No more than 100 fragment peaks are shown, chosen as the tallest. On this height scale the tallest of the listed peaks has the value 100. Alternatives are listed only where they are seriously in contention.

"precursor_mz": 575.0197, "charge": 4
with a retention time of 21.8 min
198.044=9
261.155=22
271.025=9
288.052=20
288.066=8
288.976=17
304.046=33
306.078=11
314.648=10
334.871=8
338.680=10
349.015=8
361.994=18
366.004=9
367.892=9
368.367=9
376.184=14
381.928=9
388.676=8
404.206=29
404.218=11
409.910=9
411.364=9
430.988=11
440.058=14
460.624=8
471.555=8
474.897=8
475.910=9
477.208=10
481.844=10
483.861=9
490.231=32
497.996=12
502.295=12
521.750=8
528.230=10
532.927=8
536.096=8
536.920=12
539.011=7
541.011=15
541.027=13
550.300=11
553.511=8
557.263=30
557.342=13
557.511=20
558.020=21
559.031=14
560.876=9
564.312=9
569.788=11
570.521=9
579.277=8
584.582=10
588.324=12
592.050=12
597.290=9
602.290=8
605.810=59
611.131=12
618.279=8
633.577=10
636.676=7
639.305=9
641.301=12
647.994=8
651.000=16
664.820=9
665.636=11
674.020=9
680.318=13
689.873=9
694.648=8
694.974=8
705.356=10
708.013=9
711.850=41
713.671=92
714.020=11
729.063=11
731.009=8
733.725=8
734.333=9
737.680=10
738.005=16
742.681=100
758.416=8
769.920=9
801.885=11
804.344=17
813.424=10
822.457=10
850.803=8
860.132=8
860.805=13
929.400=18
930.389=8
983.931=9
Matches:
#1 ASGMARDWPDARGIWHNDNK	fairly confident
Formula: C98H145N33O30S
Calculated mass: 2296.0556 Da
Matched intensity: 36%
Bonds covered: 8 of 19
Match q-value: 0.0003
Neutral mass: 2296.050 Da
Residues whose order the peaks leave open: G3-D7, P9-D10, A11-H16, N19-K20
Annotated peaks:
ion	m/z
y19 3+	742.681
y18 3+	713.671
y10 2+	605.810
y12 2+	711.850
y4	490.231
y19 4+	557.263
y10 3+	404.206
y2	261.155
y19 4+ M+1	557.511
y3	376.184
b17 3+	641.301
y13 3+	536.920
b14-NH3 2+	734.333
prec-H2O 4+	570.521
y10-NH3 2+	597.290
y12 3+	474.897

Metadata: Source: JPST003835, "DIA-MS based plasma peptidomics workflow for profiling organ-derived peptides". The sample under study is from Mus musculus. Sample details: material: muscle; extract: endogenous peptide extract. Measurement was carried out with no protease digestion. Source instrument: timsTOF HT.